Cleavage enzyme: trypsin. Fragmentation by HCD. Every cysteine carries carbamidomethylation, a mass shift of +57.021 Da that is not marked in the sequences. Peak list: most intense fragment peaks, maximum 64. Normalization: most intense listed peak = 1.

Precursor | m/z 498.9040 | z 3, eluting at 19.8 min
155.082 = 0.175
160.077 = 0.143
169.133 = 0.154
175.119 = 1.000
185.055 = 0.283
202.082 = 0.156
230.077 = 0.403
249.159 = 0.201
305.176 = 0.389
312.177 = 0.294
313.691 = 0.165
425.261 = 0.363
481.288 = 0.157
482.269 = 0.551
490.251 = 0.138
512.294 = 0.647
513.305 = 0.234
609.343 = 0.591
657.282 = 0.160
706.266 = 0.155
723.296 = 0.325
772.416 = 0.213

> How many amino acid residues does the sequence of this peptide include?
The peptide is 12 residues long.

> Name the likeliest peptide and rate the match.
DNSYKDYPSLHR
Confidence in the match: 0.99

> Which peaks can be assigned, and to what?
y1 = 175.119, y2 = 312.177, y3 = 425.261, y4 = 512.294, y5 = 609.343, y5++ = 305.176, y6 = 772.416, b2 = 230.077, b6 = 723.296, b6-NH3 = 706.266, a2 = 202.082

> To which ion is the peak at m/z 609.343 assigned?
m/z 609.343 is labelled y5, which refers to the last 5 residues (PSLHR), charge 1+.

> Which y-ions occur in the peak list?
y1, y2, y3, y4, y5 and y6.

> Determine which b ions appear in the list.
b2 and b6.